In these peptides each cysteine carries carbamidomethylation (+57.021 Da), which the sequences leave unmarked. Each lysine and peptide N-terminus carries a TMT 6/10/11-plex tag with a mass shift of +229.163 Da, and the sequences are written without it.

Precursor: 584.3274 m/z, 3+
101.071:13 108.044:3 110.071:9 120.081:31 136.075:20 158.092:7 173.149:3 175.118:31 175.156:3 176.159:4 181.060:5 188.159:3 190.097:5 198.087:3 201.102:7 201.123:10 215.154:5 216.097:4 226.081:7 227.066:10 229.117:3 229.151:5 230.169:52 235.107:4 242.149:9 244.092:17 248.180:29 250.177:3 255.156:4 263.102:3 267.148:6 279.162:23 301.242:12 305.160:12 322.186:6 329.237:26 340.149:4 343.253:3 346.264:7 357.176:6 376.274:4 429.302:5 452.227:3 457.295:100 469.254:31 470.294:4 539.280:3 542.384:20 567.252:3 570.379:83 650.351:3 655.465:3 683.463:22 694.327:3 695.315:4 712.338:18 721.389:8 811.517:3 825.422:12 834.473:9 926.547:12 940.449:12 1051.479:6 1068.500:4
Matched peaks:
| m/z | ion |
|---|---|
| 175.12 | y(1) +R |
| 322.19 | y(2) +F |
| 469.25 | y(3) +F |
| 712.34 | y(5) +QD |
| 825.42 | y(6) +L |
| 940.45 | y(7) +D |
| 1068.50 | y(8) +Q |
| 329.24 | b(1) +V |
| 457.30 | b(2) +Q |
| 570.38 | b(3) +L |
| 683.46 | b(4) +L |
| 811.52 | b(5) +Q |
| 926.55 | b(6) +D |
| 158.09 | y(1)-NH3 |
| 305.16 | y(2)-NH3 |
| 452.23 | y(3)-NH3 |
| 567.25 | y(4)-NH3 |
| 694.33 | y(5)-H2O |
| 695.32 | y(5)-NH3 |
| 1051.48 | y(8)-NH3 |
| 301.24 | a(1) |
| 429.30 | a(2) |
| 542.38 | a(3) |
| 655.47 | a(4) |
| 201.12 | int. DL-CO |
| 216.10 | int. QD-CO |
| 229.12 | int. DL |
| 235.11 | int. DF-CO |
| 242.15 | int. QL |
| 244.09 | int. QD |
| 263.10 | int. DF |
| 357.18 | int. LQD |
| 101.07 | imm(Q) |
| 120.08 | imm(F) |
| 230.17 | tag ion |
Best match: VQLLQDLQDFFR, 99%
Mods: only the fixed ones; Theoretical neutral mass: 1749.9617 Da; Precursor mass error: -0.7 ppm; Matched intensity: 74%; Backbone bonds with an ion: 10 of 11; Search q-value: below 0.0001; Residues the ladder does not order: Q8-D9

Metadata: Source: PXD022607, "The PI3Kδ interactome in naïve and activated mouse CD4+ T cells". Source organism: Mus musculus. Conditions of this sample: material: CD4+ T cell blasts; extract: streptavidin affinity purification; mixed: p110δ-AviTag vs control pull-down, unstimulated vs TCR-stimulated. Proteolysis: trypsin. Spectra from Q Exactive Plus, fragmentation method HCD.